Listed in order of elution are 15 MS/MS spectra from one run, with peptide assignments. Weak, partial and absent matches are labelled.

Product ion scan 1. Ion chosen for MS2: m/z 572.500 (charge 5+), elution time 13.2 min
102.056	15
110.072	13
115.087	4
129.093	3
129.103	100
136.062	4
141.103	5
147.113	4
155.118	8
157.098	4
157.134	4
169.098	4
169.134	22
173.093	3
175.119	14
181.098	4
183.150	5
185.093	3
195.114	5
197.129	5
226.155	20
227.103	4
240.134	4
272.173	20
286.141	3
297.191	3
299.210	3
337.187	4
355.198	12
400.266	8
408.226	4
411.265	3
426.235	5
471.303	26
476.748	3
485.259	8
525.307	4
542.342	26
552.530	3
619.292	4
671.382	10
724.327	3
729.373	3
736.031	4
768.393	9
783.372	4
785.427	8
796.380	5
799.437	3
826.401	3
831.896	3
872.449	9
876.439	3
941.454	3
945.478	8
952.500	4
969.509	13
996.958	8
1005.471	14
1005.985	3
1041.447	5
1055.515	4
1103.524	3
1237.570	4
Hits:
#1 KVAPKEPVEETDRPSPEPSNEAAKPR (0.99)
Mods: none
Formula: C122H200N36O43
Monoisotopic mass: 2857.4570 Da
Intensity explained: 47%
Matched peaks: immonium E 102.06, b3-H2O(2+) 141.10, y1 175.12, y2 272.17, int(APK) 297.19, b3 299.21, int(PKE-H2O) 337.19, int(PKE) 355.20, y3 400.27, int(APKE) 426.24, y4 471.30, y9-NH3(2+) 476.75, y9(2+) 485.26, y5-NH3 525.31, y5 542.34, y6 671.38, y20(3+) 736.03, y14(2+) 768.39, y7 785.43, y8 872.45, y16(2+) 876.44, b17(2+) 945.48, y9-NH3 952.50, y9 969.51, y18-NH3(2+) 996.96, y18(2+) 1005.47, y20(2+) 1103.52

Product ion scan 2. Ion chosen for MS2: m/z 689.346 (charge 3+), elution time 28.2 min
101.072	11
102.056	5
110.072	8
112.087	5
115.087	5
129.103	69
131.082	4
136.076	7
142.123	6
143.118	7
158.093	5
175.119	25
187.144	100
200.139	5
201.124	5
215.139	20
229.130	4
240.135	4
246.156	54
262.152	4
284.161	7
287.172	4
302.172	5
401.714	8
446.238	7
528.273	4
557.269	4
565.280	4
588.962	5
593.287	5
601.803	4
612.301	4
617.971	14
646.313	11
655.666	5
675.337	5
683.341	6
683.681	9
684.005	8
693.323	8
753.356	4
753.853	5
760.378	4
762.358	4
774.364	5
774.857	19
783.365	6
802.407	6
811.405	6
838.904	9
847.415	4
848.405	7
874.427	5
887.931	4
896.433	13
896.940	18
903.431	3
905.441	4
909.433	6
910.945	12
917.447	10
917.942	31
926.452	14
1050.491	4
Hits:
#1 TISAKYAEERDRAEAEAR (0.99)
Mods: none
Formula: C85H140N28O32
Monoisotopic mass: 2065.0188 Da
Intensity explained: 67%
Matched peaks: immonium E 102.06, immonium R-NH3 112.09, immonium Y 136.08, y1-NH3 158.09, y1 175.12, a2 187.14, int(AK) 200.14, int(IS) 201.12, b2 215.14, y2-NH3 229.13, y2 246.16, b3-H2O 284.16, int(SAK) 287.17, b3 302.17, y7(2+) 401.71, y4 446.24, y9-H2O(2+) 528.27, y5-H2O 557.27, y15(3+) 588.96, y10-NH3(2+) 593.29, y10(2+) 601.80, y16(3+) 617.97, y6 646.31, y17(3+) 655.67, p-H2O(3+) 683.34, p-NH3(3+) 683.68, y12-NH3(2+) 693.32, y13-H2O(2+) 774.36, y13-NH3(2+) 774.86, y13(2+) 783.37, y7 802.41, y14-NH3(2+) 838.90, y14(2+) 847.42, y15-NH3(2+) 874.43, b16(2+) 910.95, y8 917.45, y16-NH3(2+) 917.94, y16(2+) 926.45

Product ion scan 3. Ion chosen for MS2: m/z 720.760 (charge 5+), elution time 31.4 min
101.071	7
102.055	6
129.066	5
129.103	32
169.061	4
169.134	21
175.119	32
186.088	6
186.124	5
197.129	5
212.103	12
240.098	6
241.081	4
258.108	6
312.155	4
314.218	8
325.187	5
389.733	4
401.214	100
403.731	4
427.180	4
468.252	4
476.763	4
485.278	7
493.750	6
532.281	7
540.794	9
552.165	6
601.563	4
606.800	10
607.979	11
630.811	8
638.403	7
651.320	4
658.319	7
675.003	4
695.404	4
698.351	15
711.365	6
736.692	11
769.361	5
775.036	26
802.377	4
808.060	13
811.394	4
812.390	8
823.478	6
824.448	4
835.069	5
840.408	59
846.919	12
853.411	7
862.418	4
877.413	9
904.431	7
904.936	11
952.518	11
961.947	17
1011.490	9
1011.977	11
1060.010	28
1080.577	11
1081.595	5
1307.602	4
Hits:
#1 KGKPNIGQEQPVDDAAEVPQ(+0.98)REPEKERGDPER (0.85)
#2 something unlisted (0.15)
Mods: deamidation on Q20
Formula: C150H243N47O56
Monoisotopic mass: 3598.7612 Da
Intensity explained: 47%
Matched peaks: immonium Q 101.07, immonium E 102.06, int(PV-CO) 169.13, y1 175.12, int(GQ) 186.09, b2 186.12, int(PV) 197.13, int(PN) 212.10, int(QE-H2O) 240.10, int(QE) 258.11, int(PVD) 312.16, b3 314.22, int(PNI) 325.19, y3 401.21, b8-NH3(2+) 403.73, int(PVDD) 427.18, b9-NH3(2+) 468.25, b9(2+) 476.76, y8(2+) 493.75, b10-NH3(2+) 532.28, b10(2+) 540.79, y10(2+) 606.80, b6 638.40, y16(3+) 651.32, y17(3+) 675.00, b8 823.48, y14-H2O(2+) 853.41, y14(2+) 862.42, b9 952.52, b10 1080.58

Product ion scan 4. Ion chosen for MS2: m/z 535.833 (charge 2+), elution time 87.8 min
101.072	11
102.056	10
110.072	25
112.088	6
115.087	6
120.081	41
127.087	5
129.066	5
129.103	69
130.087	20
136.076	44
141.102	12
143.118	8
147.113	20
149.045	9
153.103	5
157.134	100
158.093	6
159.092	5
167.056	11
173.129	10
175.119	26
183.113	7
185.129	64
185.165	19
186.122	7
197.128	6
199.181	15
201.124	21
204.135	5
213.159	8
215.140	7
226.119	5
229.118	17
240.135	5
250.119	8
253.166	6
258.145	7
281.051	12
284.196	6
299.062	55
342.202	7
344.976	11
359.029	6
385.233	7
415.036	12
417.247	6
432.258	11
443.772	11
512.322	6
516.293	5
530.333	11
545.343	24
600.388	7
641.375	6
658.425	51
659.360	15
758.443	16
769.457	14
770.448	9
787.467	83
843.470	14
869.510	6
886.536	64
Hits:
#1 ALVELLREK (0.99)
Mods: none
Formula: C48H87N13O14
Monoisotopic mass: 1069.6495 Da
Intensity explained: 58%
Matched peaks: immonium E 102.06, immonium R-NH3 112.09, y1-H2O 129.10, y1-NH3 130.09, y1 147.11, a2 157.13, b2 185.13, int(LV-CO) 185.17, int(VE-CO) 201.12, int(LV) 213.16, int(VE) 229.12, y2-H2O 258.15, b3 284.20, int(LVE) 342.20, y6-H2O(2+) 385.23, y3 432.26, y7(2+) 443.77, int(ELLR) 512.32, y4 545.34, y5 658.43, y6-H2O 769.46, y6-NH3 770.45, y6 787.47, y7-NH3 869.51, y7 886.54

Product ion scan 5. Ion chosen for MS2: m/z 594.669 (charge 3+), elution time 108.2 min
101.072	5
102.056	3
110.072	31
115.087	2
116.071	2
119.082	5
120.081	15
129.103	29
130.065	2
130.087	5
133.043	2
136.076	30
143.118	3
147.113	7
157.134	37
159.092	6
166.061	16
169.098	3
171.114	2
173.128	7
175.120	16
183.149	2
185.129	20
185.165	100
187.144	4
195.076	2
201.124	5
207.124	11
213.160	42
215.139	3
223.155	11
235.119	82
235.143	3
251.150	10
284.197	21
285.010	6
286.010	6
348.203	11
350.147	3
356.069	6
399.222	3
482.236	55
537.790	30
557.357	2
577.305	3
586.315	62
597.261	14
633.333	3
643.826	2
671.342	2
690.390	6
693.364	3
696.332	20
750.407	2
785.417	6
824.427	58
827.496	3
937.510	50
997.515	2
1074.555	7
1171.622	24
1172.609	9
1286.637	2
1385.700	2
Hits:
#1 LVAIVDPHIKVDSGYR (0.99)
Mods: none
Formula: C81H132N22O23
Monoisotopic mass: 1780.9836 Da
Intensity explained: 81%
Matched peaks: immonium H 110.07, immonium Y 136.08, int(VA-CO) 143.12, int(AI-CO) 157.13, int(VA) 171.11, y1 175.12, int(AI) 185.13, a2 185.17, int(PH-CO) 207.12, b2 213.16, int(HI-CO) 223.16, int(PH) 235.12, int(HI) 251.15, b3 284.20, int(PHI) 348.20, int(DPH) 350.15, int(AIVD) 399.22, y4 482.24, y9(2+) 537.79, y10-H2O(2+) 577.31, y10(2+) 586.32, y5 597.26, y11(2+) 643.83, int(PHIKVD) 690.39, y12(2+) 693.36, y6 696.33, y14(2+) 785.42, y7 824.43, y8 937.51, y10 1171.62, y11 1286.64

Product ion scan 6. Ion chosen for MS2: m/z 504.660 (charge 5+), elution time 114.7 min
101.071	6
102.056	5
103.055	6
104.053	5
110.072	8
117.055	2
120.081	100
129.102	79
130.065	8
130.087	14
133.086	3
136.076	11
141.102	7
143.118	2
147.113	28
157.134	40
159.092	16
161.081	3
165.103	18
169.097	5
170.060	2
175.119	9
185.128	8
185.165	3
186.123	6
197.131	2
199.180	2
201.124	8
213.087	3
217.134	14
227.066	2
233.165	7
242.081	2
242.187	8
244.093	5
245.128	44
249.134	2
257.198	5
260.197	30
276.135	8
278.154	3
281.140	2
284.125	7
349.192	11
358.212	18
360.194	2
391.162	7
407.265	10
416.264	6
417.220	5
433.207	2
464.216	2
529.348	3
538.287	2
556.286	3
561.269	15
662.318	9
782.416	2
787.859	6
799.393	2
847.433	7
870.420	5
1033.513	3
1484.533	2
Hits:
#1 ALFQDIKKPAEDEWGKTPDAMK as its M+1 isotope (0.90)
Mods: none
Formula: C113H176N28O35S
Monoisotopic mass: 2517.2574 Da
Intensity explained: 62%
Matched peaks: immonium Q 101.07, immonium E 102.06, immonium M 104.05, immonium F 120.08, y1-H2O 129.10, y1-NH3 130.09, int(PA-CO) 141.10, y1 147.11, a2 157.13, immonium W 159.09, int(PA) 169.10, b2 185.13, int(GK) 186.12, int(PD) 213.09, int(IK) 242.19, int(QD) 244.09, int(KK) 257.20, int(FQ) 276.14, y2 278.15, y5(2+) 281.14, int(PDA) 284.13, y3 349.19, int(FQD) 391.16, y4 464.22, y5 561.27, y6 662.32, y14(2+) 787.86, y8 847.43, y9 1033.51

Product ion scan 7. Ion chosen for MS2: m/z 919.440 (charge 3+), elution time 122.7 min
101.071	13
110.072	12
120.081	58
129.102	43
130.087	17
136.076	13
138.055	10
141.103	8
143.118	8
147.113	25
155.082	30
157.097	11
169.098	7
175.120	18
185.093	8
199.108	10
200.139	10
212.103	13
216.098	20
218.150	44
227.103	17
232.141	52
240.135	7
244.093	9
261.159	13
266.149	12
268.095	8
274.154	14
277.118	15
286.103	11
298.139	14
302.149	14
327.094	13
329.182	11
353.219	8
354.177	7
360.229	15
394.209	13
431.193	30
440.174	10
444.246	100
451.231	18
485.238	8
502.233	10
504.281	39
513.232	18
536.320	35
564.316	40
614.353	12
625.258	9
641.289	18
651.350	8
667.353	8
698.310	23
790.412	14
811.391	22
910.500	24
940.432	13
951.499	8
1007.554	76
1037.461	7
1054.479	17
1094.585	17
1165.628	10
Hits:
#1 (+43.01)-M(+15.99)DSNIQGIENPGFEASPPAQGIPEAK (0.90)
Mods: carbamylation on the N-terminus and oxidation on M1
Formula: C117H182N32O43S
Monoisotopic mass: 2755.2759 Da
Intensity explained: 54%
Matched peaks: immonium Q 101.07, immonium F 120.08, y1-H2O 129.10, y1-NH3 130.09, y1 147.11, y2-H2O 200.14, y2 218.15, int(PPA) 266.15, int(PEA) 298.14, int(PGF) 302.15, y3-H2O 329.18, int(PAQG) 354.18, int(PPAQ) 394.21, int(PGFE) 431.19, y4 444.25, int(PPAQG) 451.23, int(PGFEA) 502.23, y10(2+) 504.28, int(PPAQGI) 564.32, y6 614.35, y9 910.50, y10 1007.55, y11 1094.59, y12 1165.63

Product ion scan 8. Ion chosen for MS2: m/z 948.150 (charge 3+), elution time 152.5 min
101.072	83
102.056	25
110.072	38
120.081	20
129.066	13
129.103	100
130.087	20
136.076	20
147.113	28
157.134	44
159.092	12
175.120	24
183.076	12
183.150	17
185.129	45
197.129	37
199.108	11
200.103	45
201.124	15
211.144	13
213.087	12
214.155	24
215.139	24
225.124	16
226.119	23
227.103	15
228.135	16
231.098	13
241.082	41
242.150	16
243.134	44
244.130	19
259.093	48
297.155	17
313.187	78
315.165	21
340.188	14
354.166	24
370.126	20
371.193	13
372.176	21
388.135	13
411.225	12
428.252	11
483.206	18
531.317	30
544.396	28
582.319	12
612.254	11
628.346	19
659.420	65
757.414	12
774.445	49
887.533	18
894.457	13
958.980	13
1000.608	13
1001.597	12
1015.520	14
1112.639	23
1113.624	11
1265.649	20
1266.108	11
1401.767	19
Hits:
#1 IAQLEEELEEEQGNTELIN(+0.98)DRLKK (0.99)
Mods: deamidation on N19
Formula: C120H200N32O47
Monoisotopic mass: 2841.4244 Da
Intensity explained: 50%
Matched peaks: immonium Q 101.07, immonium E 102.06, y1-H2O 129.10, y1-NH3 130.09, y1 147.11, a2 157.13, b2 185.13, b3 313.19, int(LEE-H2O) 354.17, int(EEE-H2O) 370.13, int(QLE) 371.19, int(LEE) 372.18, int(EEE) 388.14, y4 544.40, y5 659.42, y6-NH3 757.41, y6 774.45, y7 887.53, y15(2+) 894.46, y16(2+) 958.98, y8 1000.61, y17(2+) 1015.52, y9-NH3 1112.64, y21(2+) 1265.65, y12 1401.77

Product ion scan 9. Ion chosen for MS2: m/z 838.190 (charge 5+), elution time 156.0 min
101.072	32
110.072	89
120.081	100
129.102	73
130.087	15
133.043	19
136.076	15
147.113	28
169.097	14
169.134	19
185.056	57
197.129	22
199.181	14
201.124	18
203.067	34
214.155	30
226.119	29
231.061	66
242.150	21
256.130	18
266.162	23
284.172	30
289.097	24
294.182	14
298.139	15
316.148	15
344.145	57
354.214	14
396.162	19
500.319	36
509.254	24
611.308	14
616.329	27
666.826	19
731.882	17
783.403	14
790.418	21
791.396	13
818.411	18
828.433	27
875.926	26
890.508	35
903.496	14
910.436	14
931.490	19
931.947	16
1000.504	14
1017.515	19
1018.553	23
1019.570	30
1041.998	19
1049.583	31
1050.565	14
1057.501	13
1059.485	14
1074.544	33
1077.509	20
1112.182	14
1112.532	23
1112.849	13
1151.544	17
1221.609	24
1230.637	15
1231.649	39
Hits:
#1 DDILN(+0.98)GSHPVSFDKAC(+57.02)EFAGFQC(+57.02)QIQFGPHNEQKHK (0.75)
#2 DDILNGSHPVSFDKAC(+57.02)EFAGFQC(+57.02)QIQFGPHNEQKHK as its M+1 isotope (0.10)
#3 something unlisted (0.15)
Matched peaks under the best match: immonium Q 101.07, immonium H 110.07, immonium F 120.08, y1-H2O 129.10, y1-NH3 130.09, immonium C(cam) 133.04, y1 147.11, int(PV-CO) 169.13, int(PV) 197.13, a2 203.07, int(QI-CO) 214.16, b2 231.06, int(QI) 242.15, y2-H2O 266.16, y2 284.17, int(QC(+57.02)) 289.10, a3 316.15, b3 344.15, y10(2+) 611.31, y11-NH3(2+) 666.83, y12(2+) 731.88, y6 783.40, y14(2+) 875.93, y8-NH3 1000.50, y8 1017.52, y17(2+) 1042.00, y9 1074.54, y18(2+) 1077.51, y28(3+) 1112.18, y10 1221.61

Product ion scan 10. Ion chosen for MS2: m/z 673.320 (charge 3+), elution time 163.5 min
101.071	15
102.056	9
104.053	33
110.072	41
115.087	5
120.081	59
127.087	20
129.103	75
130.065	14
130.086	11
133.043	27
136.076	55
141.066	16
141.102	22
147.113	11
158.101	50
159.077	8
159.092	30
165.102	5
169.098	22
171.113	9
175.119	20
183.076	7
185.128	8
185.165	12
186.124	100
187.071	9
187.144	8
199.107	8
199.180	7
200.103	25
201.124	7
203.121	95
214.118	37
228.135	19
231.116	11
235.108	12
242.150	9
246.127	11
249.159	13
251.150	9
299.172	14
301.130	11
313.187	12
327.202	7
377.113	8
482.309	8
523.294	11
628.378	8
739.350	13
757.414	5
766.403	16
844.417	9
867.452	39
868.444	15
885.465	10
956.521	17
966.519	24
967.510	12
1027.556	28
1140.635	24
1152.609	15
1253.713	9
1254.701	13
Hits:
#1 NVIYTDC(+57.02)WVTGWGYRK (0.90)
Mods: carbamidomethylation on C7
Formula: C93H132N24O25S
Monoisotopic mass: 2016.9516 Da
Intensity explained: 37%
Matched peaks: y1-H2O 129.10, y1-NH3 130.09, immonium C(cam) 133.04, immonium Y 136.08, y1 147.11, immonium W 159.09, a2 186.12, b2 214.12, int(GWG) 301.13, b3 327.20, int(TDC(+57.02)) 377.11, y4 523.29, y6 766.40, y7 867.45, y8 966.52, y9 1152.61

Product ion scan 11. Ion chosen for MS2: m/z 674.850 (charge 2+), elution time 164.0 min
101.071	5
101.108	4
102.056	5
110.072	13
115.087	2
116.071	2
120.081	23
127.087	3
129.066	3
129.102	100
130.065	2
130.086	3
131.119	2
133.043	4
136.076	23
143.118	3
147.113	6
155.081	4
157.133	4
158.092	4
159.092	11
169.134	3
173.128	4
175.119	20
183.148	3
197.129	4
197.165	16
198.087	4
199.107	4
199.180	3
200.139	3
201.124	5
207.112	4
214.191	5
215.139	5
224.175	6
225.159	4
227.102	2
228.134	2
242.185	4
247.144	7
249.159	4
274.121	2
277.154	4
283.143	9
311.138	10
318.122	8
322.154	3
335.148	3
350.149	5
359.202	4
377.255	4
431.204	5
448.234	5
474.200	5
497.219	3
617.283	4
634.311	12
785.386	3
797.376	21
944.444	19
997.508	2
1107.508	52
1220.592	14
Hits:
#1 KIYFYWLC(+57.02)R (0.75)
#2 KIYFYWIC(+57.02)R (0.20)
Matched peaks under the best match: a1 101.11, immonium F 120.08, immonium C(cam) 133.04, immonium Y 136.08, y1-NH3 158.09, immonium W 159.09, y1 175.12, a2 214.19, b2-H2O 224.18, b2-NH3 225.16, b2 242.19, int(IY-CO) 249.16, int(LC(+57.02)) 274.12, int(IY) 277.15, int(YF-CO) 283.14, int(YF) 311.14, y2-NH3 318.12, int(YW-CO) 322.15, y2 335.15, int(YW) 350.15, a3 377.26, y3-NH3 431.20, y3 448.23, int(YFY) 474.20, int(FYW) 497.22, y4-NH3 617.28, y4 634.31, y5 797.38, y6 944.44, b7-NH3 997.51, y7 1107.51, y8 1220.59

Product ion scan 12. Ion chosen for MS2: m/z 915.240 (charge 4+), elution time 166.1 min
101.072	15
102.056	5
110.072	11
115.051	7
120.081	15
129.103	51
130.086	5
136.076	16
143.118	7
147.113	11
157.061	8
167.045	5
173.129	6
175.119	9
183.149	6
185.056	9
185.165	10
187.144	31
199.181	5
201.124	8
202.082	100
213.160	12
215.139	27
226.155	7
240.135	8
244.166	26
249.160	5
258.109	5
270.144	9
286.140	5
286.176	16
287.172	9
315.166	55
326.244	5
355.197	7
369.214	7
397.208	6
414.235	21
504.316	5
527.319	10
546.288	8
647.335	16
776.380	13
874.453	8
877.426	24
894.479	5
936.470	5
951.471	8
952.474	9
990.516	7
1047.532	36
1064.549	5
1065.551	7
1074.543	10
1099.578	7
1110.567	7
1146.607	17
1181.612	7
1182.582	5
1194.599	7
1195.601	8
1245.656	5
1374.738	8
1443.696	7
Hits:
#1 SNIVLLSAEEKKEQTIEIKEEVVGLTETSSQPK as its M+1 isotope (0.55)
#2 SNIVLLSAEEKKEQ(+0.98)TIEIKEEVVGLTETSSQPK (0.35)
Matched peaks under the best match: immonium Q 101.07, immonium E 102.06, y1-H2O 129.10, y1-NH3 130.09, y1 147.11, int(LS-CO) 173.13, b2-NH3 185.06, int(IV-CO) 185.17, int(TI-CO) 187.14, int(LS) 201.12, b2 202.08, int(IV) 213.16, int(TI) 215.14, y2-H2O 226.16, y2 244.17, int(EQ) 258.11, a3 287.17, b3 315.17, int(IVL) 326.24, y3-NH3 355.20, b4-NH3 397.21, b4 414.24, b5 527.32, y5 546.29, y6 647.34, y7 776.38, y8 877.43, y9 990.52, y10 1047.53, y20-H2O(2+) 1099.58, y11 1146.61

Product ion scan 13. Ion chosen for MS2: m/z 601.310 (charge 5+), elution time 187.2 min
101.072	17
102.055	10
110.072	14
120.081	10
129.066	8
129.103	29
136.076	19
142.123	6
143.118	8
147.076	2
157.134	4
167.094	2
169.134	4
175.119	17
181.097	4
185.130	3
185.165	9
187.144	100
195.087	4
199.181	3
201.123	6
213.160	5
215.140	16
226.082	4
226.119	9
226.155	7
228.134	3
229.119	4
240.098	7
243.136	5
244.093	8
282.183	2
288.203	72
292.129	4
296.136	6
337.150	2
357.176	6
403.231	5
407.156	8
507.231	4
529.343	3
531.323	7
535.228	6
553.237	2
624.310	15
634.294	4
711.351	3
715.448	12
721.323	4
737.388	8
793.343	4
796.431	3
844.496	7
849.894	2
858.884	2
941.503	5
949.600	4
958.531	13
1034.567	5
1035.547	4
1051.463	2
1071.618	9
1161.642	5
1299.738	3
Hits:
#1 TLEQTGHVSSENKYQDILNEIAKDIR as its M+1 isotope (0.80)
#2 TLEQTGHVSSENKYQ(+0.98)DILNEIAKDIR (0.05)
#3 something unlisted (0.15)
Matched peaks under the best match: immonium Q 101.07, immonium E 102.06, immonium H 110.07, immonium Y 136.08, int(IA-CO) 157.13, int(GH-CO) 167.09, y1 175.12, int(IA) 185.13, a2 187.14, int(GH) 195.09, int(DI-CO) 201.12, b2 215.14, int(EN-H2O) 226.08, int(LN) 228.13, int(DI) 229.12, int(LE) 243.14, int(EN) 244.09, y2 288.20, int(YQ) 292.13, int(TGH) 296.14, int(QDI) 357.18, y3 403.23, int(YQD) 407.16, y4 531.32, y6 715.45, y7 844.50, y8-NH3 941.50, y8 958.53, y9 1071.62, y11 1299.74

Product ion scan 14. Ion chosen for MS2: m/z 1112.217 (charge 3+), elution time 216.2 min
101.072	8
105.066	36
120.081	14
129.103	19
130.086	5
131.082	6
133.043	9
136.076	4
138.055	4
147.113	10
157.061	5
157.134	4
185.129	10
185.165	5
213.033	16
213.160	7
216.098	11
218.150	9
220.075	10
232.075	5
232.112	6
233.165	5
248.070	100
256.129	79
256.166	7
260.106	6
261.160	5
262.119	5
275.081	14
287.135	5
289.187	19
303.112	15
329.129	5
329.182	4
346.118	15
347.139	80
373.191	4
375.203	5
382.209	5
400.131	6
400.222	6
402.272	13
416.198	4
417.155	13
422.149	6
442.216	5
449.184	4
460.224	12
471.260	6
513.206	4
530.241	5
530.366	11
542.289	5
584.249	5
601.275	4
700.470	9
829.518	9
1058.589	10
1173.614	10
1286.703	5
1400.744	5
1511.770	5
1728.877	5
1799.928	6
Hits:
#1 SC(+57.02)VLFNC(+57.02)AALASQIAAEQNLDNDEGLKIAAK (0.99)
Mods: carbamidomethylation on C2 and carbamidomethylation on C7
Formula: C141H232N40O49S2
Monoisotopic mass: 3333.6333 Da
Intensity explained: 74%
Matched peaks: immonium Q 101.07, immonium F 120.08, y1-H2O 129.10, y1-NH3 130.09, immonium C(cam) 133.04, y1 147.11, int(AL-CO) 157.13, int(AL) 185.13, int(VL-CO) 185.17, int(VL) 213.16, int(SQ) 216.10, y2 218.15, a2 220.08, int(C(+57.02)A) 232.08, int(C(+57.02)V-CO) 232.11, int(LF-CO) 233.17, b2 248.07, int(AAL) 256.17, int(C(+57.02)V) 260.11, int(LF) 261.16, int(FN) 262.12, int(NC(+57.02)) 275.08, int(ASQ) 287.14, y3 289.19, int(C(+57.02)AA) 303.11, b3-H2O 329.13, int(SQI) 329.18, int(NC(+57.02)A) 346.12, b3 347.14, int(C(+57.02)VL) 373.19, int(LFN) 375.20, int(LASQ) 400.22, y4 402.27, int(C(+57.02)AAL) 416.20, int(NC(+57.02)AA) 417.16, int(FNC(+57.02)) 422.15, b4-H2O 442.22, b4 460.22, y5 530.37, y7 700.47, y8 829.52, y10 1058.59, y11 1173.61, y12 1286.70, y13 1400.74, y14-NH3 1511.77, y16 1728.88, y17 1799.93

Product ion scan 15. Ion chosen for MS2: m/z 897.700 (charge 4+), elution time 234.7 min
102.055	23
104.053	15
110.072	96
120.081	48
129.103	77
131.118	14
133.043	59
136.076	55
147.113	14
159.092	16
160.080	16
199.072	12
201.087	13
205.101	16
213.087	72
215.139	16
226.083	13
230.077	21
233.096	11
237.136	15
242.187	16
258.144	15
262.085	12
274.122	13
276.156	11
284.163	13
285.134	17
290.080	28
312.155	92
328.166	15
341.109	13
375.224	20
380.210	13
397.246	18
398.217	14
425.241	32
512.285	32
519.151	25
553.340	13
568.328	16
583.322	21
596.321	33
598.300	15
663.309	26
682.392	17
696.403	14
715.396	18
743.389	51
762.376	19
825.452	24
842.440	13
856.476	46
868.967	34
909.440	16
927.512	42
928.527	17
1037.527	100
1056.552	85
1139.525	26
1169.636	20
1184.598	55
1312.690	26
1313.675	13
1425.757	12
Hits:
#1 MTLLHFLAELC(+57.02)ENDYPDVLKFPDELAHVEK as its M+1 isotope (0.85)
#2 something unlisted (0.15)
Mods: carbamidomethylation on C11
Formula: C163H248N38O49S2
Monoisotopic mass: 3585.7524 Da
Intensity explained: 84%
Matched peaks: immonium E 102.06, immonium M 104.05, immonium H 110.07, immonium F 120.08, y1-H2O 129.10, immonium C(cam) 133.04, immonium Y 136.08, y1 147.11, int(AE) 201.09, a2 205.10, int(PD) 213.09, int(TL) 215.14, int(ND) 230.08, b2 233.10, int(HV) 237.14, int(LK) 242.19, y2-H2O 258.14, int(C(+57.02)E-CO) 262.09, int(LC(+57.02)) 274.12, y2 276.16, int(HF) 285.13, int(C(+57.02)E) 290.08, int(PDV) 312.16, b3-H2O 328.17, y3 375.22, int(LHF) 398.22, int(PDVL) 425.24, y4 512.29, int(C(+57.02)END) 519.15, a5 568.33, y5 583.32, b5 596.32, int(PDELAH) 663.31, y6 696.40, a6 715.40, b6 743.39, y7 825.45, b7 856.48, y15(2+) 868.97, b8 927.51, y9 1037.53, b9 1056.55, b10 1169.64, y10 1184.60, y11 1312.69

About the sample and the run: The sample was obtained from Homo sapiens. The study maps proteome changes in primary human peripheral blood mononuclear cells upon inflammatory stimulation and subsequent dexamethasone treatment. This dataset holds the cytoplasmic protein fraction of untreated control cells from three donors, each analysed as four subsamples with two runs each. The protease used was trypsin. The fragmentation method was HCD.